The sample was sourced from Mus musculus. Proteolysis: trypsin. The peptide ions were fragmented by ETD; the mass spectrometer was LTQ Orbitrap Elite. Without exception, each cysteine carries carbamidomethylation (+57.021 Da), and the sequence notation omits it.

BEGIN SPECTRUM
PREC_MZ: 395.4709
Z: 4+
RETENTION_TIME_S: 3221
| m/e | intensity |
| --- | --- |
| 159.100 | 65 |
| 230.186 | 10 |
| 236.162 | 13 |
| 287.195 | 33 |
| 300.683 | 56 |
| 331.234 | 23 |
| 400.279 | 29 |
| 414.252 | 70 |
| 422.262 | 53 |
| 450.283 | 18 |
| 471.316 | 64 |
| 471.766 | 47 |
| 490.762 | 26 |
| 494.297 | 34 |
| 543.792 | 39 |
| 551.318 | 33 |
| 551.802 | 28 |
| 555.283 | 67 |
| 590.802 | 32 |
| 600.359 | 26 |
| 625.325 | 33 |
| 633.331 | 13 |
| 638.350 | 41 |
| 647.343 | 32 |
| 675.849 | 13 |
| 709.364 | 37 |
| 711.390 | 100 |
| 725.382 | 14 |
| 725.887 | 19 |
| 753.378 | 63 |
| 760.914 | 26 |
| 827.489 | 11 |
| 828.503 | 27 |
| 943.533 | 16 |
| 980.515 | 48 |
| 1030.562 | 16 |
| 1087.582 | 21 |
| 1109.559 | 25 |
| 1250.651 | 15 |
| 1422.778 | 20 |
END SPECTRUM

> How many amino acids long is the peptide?
14 amino acid residues.

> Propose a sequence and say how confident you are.
LVTYGSDRAEALKR (prob. 99%)

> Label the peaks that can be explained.
mz,ion
159.100,z1
287.195,z2
400.279,z3
471.316,z4
236.162,z4^2
600.359,z5
300.683,z5^2
414.252,z7^2
471.766,z8^2
543.792,z10^2
625.325,z11^2
675.849,z12^2
725.382,z13^2
230.186,c2
331.234,c3
494.297,c4
551.318,c5
638.350,c6
753.378,c7
980.515,c9
490.762,c9^2
1109.559,c10
555.283,c10^2
590.802,c11^2
647.343,c12^2
711.390,c13^2
828.503,z7+H
943.533,z8+H
1030.562,z9+H
1087.582,z10+H
1250.651,z11+H
725.887,z13^2 13C